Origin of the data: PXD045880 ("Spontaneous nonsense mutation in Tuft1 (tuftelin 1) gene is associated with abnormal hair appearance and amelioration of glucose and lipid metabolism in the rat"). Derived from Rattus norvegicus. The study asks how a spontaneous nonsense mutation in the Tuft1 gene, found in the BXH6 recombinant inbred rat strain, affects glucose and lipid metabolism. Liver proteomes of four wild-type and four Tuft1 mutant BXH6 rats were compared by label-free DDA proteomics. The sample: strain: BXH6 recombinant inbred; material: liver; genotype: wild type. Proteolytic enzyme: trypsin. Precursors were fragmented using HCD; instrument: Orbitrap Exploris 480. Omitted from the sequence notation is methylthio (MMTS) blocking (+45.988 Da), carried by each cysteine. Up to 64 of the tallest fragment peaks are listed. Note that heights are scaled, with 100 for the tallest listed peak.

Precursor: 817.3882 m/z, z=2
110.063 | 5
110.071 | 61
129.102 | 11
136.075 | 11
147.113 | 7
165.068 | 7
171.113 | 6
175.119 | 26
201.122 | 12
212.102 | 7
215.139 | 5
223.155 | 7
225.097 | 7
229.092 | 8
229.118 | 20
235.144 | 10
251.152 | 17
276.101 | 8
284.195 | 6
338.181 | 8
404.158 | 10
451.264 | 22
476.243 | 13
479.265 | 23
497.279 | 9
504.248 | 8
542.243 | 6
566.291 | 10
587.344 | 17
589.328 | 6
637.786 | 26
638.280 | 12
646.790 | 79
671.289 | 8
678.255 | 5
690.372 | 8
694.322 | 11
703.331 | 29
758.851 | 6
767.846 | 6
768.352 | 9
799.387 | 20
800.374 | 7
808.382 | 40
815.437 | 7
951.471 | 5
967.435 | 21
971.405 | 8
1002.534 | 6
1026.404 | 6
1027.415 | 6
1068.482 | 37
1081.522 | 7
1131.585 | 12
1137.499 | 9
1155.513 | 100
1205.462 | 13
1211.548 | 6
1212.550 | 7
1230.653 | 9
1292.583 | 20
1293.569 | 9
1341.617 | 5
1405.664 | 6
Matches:
#1 VELHSTCQTISVDR: near certain
Modifications: only the fixed ones | Explained intensity: 71% | Bonds covered: 10 of 13 | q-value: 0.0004 | Observed mass: 1632.762 Da | Residues whose order the peaks leave open: C7-Q8, S11-D13
Peak identities:
- immonium H, 110.071
- y1, 175.119
- a2, 201.122
- int. TI, 215.139
- int. LH-CO, 223.155
- int. HS, 225.097
- b2, 229.118
- int. LH, 251.152
- int. LHS, 338.181
- a4, 451.264
- y4, 476.243
- b4, 479.265
- b5, 566.291
- y5, 589.328
- y11-H2O++, 637.786
- y11-NH3++, 638.280
- y11++, 646.790
- y6, 690.372
- y12-H2O++, 694.322
- y12++, 703.331
- y13-H2O++, 758.851
- y13++, 767.846
- y13++ isotope, 768.352
- precursor-H2O++, 808.382
- y8, 967.435
- b9-H2O, 1027.415
- y9, 1068.482
- y10-H2O, 1137.499
- y10, 1155.513
- y11, 1292.583
- y12, 1405.664